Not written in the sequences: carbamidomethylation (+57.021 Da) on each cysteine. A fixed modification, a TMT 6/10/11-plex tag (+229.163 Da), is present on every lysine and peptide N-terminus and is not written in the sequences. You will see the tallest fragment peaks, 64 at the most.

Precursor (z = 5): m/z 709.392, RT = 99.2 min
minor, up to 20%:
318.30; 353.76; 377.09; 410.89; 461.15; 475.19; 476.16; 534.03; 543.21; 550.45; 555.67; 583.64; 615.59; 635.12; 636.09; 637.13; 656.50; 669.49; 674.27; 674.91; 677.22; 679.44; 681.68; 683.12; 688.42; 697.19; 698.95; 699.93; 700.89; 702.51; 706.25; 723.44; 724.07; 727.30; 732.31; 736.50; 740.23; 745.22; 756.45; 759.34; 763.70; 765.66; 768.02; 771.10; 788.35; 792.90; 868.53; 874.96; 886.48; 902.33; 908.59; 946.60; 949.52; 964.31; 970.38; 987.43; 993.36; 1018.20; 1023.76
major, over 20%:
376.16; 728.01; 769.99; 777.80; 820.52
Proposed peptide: KTDFKPEDENNVLIQYTNACVK 99%
Modifications: only the fixed ones; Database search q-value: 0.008; Species: Mus musculus; Precursor neutral mass: 3541.924 Da; Stretches of unproven order: K1-T2, D3-V12, Q15-N18
Explained peaks: y3++ = 318.30, y1 = 376.16, y1 iso1 = 377.09, y2 = 475.19, y2 iso1 = 476.16, y3 = 635.12, y3 iso1 = 636.09, b2 = 688.42, b12+++ = 702.51, y4 = 706.25, b13+++ = 740.23, b14+++ = 777.80, y5 or b15+++ = 820.52, b17+++ or y19-NH3+++ = 908.59, b19+++ = 970.38

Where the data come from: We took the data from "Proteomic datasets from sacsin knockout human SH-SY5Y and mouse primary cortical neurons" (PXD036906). The origin of the sample is Mus musculus. Peptides were produced with trypsin as the protease. Precursors were fragmented using CID. Fragment masses are of low resolution, good to about 0.5 m/z.